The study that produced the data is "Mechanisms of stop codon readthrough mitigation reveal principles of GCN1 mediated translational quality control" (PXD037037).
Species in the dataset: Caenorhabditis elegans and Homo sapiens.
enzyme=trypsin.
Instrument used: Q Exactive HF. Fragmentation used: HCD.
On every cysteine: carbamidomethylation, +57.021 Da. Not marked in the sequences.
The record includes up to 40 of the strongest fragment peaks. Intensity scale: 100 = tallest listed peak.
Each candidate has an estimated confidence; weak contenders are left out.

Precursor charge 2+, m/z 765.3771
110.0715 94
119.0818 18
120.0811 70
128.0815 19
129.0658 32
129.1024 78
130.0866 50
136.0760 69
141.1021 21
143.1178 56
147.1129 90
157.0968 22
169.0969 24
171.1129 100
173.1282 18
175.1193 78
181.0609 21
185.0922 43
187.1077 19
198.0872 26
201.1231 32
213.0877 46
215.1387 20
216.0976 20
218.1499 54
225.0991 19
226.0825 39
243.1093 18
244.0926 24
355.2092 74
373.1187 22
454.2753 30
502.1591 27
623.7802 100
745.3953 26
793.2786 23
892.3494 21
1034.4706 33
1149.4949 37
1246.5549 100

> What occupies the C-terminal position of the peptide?
K, lysine.

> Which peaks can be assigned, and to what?
y1 at 147.1129 | y2 at 218.1499 | y3 at 355.2092 | y4 at 454.2753 | y6 at 745.3953 | y8 at 1034.4706 | y9 at 1149.4949 | y10 at 1246.5549 | y10(2+) at 623.7802 | b2 at 171.1129 | y1-H2O at 129.1024 | y1-NH3 at 130.0866 | y2-NH3 at 201.1231 | a2 at 143.1178 | internal-PD-CO at 185.0922 | internal-PD at 213.0877 | internal-PDC at 373.1187 | internal-PDCE at 502.1591 | internal-PDCEYQ at 793.2786 | immonium H at 110.0715 | immonium Y at 136.0760

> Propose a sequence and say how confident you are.
  GLLPDCEYQVHAK: high

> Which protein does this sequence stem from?
Nicotinic receptor-associated protein 4 (nra-4, H2KYE0, Caenorhabditis elegans), residues 924 to 936.

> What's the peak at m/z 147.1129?
mz=147.1129; ion=y1; description=the last residue (K), charge 1+

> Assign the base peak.
Ion y10 is the peak at m/z 1246.5549: the last 10 residues (PDCEYQVHAK), charge 1+.